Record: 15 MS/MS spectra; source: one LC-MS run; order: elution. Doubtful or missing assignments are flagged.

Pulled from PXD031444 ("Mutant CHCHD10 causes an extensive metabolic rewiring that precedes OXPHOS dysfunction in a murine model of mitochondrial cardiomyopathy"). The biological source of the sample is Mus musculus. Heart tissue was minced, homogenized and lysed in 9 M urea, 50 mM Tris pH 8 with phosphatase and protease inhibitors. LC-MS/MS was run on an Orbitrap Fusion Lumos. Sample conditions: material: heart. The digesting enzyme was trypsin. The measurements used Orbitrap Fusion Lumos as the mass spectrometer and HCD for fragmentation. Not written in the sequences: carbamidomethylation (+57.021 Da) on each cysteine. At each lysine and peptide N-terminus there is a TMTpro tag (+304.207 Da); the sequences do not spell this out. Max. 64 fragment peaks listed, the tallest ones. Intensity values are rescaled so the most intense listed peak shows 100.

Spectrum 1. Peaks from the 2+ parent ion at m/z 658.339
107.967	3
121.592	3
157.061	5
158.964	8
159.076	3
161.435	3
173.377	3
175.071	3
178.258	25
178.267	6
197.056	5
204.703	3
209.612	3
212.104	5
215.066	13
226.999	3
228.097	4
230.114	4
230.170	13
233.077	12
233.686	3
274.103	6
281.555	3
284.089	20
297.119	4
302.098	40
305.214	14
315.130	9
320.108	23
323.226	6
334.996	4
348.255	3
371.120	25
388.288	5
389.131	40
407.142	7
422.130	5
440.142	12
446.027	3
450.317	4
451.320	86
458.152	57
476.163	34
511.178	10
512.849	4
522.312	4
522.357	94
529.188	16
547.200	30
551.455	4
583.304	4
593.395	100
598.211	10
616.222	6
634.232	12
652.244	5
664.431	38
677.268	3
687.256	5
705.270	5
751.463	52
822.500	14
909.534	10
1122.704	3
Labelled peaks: no assignments
First choice: not identified

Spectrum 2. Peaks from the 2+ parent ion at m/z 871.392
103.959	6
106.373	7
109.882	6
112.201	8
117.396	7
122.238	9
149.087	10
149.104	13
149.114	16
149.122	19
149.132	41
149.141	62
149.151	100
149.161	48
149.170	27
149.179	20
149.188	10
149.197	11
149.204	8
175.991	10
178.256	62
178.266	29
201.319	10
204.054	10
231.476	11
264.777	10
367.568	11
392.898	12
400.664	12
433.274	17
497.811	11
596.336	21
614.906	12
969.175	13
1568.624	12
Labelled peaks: no assignments
First choice: none found

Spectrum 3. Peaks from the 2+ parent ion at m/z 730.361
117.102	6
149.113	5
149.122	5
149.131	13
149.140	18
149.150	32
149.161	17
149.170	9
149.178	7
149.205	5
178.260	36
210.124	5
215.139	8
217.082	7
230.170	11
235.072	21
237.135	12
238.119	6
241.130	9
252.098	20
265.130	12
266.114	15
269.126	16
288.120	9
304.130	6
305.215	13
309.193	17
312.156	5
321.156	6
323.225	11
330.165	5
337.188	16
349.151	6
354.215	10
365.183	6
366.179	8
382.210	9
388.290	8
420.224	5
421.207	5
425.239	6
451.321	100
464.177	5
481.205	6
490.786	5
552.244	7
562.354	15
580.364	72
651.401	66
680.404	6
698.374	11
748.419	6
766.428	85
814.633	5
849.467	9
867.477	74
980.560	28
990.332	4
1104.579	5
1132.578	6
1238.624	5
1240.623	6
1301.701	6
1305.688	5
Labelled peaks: no assignments
First choice: unknown

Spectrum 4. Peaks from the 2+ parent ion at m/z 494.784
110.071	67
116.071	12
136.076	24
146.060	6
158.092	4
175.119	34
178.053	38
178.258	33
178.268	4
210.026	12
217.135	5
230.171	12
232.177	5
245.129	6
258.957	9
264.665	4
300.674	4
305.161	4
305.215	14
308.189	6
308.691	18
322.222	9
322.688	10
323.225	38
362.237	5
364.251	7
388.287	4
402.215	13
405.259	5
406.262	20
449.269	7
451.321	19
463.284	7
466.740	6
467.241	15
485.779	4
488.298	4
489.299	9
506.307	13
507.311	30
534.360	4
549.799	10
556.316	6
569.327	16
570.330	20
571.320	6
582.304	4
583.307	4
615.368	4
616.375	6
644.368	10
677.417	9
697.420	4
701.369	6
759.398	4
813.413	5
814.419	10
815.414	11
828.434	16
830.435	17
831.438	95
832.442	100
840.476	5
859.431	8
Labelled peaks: no assignments
First choice: unidentified

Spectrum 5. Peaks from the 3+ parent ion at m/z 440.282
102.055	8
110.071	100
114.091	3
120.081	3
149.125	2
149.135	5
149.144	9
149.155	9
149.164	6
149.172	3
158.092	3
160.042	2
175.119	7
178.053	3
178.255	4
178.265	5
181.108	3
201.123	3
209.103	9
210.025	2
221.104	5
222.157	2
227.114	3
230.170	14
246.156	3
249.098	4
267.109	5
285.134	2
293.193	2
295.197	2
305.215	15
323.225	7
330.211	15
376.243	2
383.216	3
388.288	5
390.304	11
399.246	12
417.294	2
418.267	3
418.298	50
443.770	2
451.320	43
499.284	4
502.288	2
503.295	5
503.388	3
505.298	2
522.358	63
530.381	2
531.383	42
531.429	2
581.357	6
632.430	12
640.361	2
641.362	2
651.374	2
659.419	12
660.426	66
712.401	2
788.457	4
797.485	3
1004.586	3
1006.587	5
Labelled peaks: 175.119: y1 +R, 246.156: y2 +A, 330.211: y5 2+ +RTR, 788.457: y6 +E, 418.298: b1 +L, 531.383: b2 +L, 660.426: b3 +E, 158.092: y1-NH3, 390.304: a1, 503.388: a2, 632.430: a3, 102.055: immonium E, 305.215: cleaved tag
First choice: LLERTRAR - leaning

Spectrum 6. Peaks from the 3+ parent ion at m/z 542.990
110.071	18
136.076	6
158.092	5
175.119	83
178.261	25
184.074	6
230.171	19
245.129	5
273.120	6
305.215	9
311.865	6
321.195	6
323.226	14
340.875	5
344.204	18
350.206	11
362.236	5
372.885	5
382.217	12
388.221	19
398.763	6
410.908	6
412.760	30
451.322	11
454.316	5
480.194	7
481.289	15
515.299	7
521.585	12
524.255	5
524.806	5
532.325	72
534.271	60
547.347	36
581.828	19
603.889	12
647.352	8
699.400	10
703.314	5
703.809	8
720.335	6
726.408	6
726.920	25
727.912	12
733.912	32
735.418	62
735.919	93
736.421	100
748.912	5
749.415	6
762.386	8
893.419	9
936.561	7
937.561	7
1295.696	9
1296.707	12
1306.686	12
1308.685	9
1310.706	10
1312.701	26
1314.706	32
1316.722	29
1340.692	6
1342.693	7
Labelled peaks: 175.119: y1 +R, 534.271: y4 +LMD, 720.335: y6 +AD, 362.236: b1 +G, 454.316: b3 2+ +LK, 547.347: b5 2+ +AD, 603.889: b6 2+ +L, 726.920: b8 2+ +MD, 158.092: y1-NH3, 273.120: y2-NH3, 703.314: y6-NH3, 305.215: cleaved tag
First choice: GLKADLMDR - confident
Calculated monoisotopic mass: 1625.9420 Da; Explained intensity: 22%; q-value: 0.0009

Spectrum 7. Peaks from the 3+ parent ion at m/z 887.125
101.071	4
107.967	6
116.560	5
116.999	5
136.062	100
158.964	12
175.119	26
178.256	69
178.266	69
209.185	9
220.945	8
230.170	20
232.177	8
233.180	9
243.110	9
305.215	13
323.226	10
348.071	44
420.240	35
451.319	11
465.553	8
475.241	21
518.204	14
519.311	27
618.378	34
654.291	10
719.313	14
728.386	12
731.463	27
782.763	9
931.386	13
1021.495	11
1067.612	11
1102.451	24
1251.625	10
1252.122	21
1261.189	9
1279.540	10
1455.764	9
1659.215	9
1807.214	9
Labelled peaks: 175.119: y1 +R, 1067.612: y6, 1455.764: y9 +VEC, 728.386: y9 2+, 1021.495: y14 2+, 420.240: b1 +D, 519.311: b2 +V, 618.378: b3 +V, 731.463: b4 +I, 101.071: immonium Q, 305.215: cleaved tag
First choice: DVVIQDDDVECTMVEKR - fairly confident
Calculated monoisotopic mass: 2658.3490 Da; Explained intensity: 27%; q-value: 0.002

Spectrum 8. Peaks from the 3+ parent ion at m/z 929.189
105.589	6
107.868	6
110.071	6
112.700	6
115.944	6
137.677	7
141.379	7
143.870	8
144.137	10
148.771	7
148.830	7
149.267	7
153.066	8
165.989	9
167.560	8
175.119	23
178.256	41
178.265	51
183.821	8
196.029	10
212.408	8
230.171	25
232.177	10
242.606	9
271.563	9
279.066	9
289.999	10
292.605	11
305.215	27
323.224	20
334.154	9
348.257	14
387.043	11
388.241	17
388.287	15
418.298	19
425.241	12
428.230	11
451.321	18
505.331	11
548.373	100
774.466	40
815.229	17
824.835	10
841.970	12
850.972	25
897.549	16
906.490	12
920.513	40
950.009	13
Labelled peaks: 451.321: y1 +K, 548.373: y2 +P, 774.466: y4 +PE, 505.331: b2 +SL, 920.513: b5 +WTQ, 841.970: b9 2+, 906.490: b10 2+ +E, 950.009: b11 2+ +S, 305.215: cleaved tag
First choice: SLWTQKSENESLPEPK - fairly confident
Calculated monoisotopic mass: 2784.5479 Da; Explained intensity: 34%; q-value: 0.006

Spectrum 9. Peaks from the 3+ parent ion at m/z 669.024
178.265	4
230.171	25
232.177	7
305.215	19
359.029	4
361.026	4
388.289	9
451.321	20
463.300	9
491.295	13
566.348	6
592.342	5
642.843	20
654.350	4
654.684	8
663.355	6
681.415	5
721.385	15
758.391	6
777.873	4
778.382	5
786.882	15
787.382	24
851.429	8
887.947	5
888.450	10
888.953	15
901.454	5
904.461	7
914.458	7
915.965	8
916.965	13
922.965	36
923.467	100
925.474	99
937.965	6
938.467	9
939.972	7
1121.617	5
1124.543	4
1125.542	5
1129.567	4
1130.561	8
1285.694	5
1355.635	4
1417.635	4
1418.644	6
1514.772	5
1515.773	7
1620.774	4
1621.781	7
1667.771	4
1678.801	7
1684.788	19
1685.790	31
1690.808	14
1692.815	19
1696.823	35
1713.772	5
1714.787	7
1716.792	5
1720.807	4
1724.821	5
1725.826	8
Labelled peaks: no assignments
First choice: no reliable match

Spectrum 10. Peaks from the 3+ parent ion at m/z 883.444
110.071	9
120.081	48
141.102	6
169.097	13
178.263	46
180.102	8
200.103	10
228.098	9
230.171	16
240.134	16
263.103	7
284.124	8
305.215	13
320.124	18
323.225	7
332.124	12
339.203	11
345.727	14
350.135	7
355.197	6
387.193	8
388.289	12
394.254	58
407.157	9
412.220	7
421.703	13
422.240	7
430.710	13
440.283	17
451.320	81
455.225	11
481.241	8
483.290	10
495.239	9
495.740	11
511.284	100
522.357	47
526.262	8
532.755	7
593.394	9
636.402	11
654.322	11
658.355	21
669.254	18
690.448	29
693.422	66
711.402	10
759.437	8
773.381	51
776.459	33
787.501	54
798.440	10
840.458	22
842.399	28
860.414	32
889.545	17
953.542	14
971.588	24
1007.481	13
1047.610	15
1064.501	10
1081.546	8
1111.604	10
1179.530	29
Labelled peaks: no assignments
First choice: not identified

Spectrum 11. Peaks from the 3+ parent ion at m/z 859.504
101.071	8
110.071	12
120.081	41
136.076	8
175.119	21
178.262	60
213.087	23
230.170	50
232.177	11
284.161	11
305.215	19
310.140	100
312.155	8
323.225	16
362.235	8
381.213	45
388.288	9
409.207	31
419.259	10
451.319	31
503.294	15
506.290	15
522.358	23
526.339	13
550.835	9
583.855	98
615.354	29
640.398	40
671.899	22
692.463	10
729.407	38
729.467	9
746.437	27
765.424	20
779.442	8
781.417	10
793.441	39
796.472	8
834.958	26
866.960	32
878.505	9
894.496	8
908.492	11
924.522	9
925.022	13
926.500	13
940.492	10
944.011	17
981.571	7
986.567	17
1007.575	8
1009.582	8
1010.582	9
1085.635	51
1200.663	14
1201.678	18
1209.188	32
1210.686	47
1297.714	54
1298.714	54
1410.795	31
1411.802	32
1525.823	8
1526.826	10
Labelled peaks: 175.119: y1 +R, 503.294: y4 +TQV, 729.467: y6 +LI, 986.567: y8 +QE, 1085.635: y9 +V, 1200.663: y10 +D, 1297.714: y11 +P, 1410.795: y12 +L, 1525.823: y13 +D, 419.259: b1 +N, 506.290: b2 +S, 526.339: b4 2+ +LK, 583.855: b5 2+ +D, 640.398: b6 2+ +L, 746.437: b8 2+ +PD, 924.522: b11 2+ +VQE, 312.155: int PDV, 101.071: immonium Q, 305.215: cleaved tag, 925.022: b11 2+ isotope, 1298.714: y11 isotope, 1411.802: y12 isotope, 1526.826: y13 isotope
First choice: NSLKDLPDVQELITQVR - confident
Calculated monoisotopic mass: 2575.4830 Da; Explained intensity: 38%; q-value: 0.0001

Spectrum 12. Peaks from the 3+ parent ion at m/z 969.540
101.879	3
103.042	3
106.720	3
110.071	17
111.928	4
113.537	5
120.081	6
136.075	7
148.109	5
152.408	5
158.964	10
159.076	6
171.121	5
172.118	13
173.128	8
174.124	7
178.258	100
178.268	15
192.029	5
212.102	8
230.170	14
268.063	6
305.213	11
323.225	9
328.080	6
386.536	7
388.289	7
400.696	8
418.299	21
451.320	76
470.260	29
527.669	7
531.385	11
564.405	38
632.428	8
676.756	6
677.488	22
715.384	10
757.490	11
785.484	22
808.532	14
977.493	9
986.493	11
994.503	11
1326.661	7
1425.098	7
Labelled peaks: no assignments
First choice: no confident match

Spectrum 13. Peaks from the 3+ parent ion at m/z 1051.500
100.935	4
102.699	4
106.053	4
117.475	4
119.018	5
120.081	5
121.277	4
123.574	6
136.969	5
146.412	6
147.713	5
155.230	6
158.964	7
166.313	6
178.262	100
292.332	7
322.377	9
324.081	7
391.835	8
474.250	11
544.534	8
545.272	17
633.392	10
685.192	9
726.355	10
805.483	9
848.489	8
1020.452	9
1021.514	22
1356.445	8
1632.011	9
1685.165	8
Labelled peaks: no assignments
First choice: unassigned

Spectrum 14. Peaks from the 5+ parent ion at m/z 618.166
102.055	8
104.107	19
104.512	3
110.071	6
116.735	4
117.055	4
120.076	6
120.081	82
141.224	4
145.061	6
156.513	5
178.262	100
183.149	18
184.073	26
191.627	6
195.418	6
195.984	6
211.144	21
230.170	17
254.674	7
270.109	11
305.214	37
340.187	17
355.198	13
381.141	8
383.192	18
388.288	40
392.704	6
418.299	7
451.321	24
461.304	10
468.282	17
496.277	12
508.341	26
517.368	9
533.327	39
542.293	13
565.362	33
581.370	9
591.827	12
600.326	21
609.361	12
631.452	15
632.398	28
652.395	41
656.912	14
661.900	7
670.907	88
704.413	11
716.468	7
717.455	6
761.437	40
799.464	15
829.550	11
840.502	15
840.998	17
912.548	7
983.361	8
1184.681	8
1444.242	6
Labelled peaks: no assignments
First choice: none found

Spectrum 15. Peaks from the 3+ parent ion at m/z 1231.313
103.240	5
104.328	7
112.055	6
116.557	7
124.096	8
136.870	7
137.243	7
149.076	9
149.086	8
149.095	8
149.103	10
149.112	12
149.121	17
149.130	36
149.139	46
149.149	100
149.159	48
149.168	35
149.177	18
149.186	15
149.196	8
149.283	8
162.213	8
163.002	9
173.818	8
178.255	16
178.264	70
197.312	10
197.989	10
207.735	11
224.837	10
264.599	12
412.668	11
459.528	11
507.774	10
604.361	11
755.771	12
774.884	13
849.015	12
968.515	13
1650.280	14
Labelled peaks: no assignments
First choice: unidentified